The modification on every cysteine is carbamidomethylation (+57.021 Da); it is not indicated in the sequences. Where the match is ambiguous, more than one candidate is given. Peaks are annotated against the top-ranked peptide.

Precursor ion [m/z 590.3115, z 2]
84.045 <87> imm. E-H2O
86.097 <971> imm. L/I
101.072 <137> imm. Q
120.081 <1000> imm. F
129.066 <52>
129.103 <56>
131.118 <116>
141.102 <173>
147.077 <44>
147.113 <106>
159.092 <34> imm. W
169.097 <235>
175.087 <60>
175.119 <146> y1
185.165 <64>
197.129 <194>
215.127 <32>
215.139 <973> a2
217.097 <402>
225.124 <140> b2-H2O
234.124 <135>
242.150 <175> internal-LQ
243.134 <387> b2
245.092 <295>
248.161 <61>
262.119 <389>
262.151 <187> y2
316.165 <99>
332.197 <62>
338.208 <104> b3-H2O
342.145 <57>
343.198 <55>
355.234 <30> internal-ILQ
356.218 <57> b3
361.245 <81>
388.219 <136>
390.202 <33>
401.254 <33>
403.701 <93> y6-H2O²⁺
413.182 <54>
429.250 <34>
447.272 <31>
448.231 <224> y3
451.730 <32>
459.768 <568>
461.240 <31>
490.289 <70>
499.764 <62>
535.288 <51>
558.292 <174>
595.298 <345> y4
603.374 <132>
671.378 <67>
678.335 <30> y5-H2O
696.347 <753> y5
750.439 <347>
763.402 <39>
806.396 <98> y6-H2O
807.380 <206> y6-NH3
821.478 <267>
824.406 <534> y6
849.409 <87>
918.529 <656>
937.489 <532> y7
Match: EILQTFWSR
Reliability: 99%
Runners-up: n/a
Calculated monoisotopic mass: 1178.6084 Da
Cleavages seen: 7 of 8
From protein: Cyanophycinase (cphB, P73832)
Position in protein: 23-31
Protein's organism: Synechocystis sp.
Neutral mass: 1178.608 Da
Residues the ladder does not order: E1-I2
Probably co-isolated: ITQVIGPVIDAQFPSGK, charge 3, m/z 590.66; its peaks: 147.11: y1, 343.20: b3, 388.22: y4, 535.29: y5, 849.41: y8

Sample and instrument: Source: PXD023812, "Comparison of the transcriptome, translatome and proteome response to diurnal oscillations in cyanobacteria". The sample derives from Synechocystis sp. PCC 6803 substr. GT-I. The study asks why oscillating transcription under day-night cycles does not translate into oscillating protein levels in cyanobacteria. Synechocystis sp. PCC 6803 was grown in a turbidostat photobioreactor under an artificial sinusoidal day-night light regime and sampled at five diurnal time points in duplicate. The runs are the shotgun proteomics layer of a transcriptome, translatome and proteome comparison. Conditions of this sample: strain: PCC 6803 substrain GT-I; material: cells; medium: BG-11; setting: turbidostat photobioreactor, artificial day-night light regime, 7% CO2. Digest: trypsin. Measured on Q Exactive HF (HCD).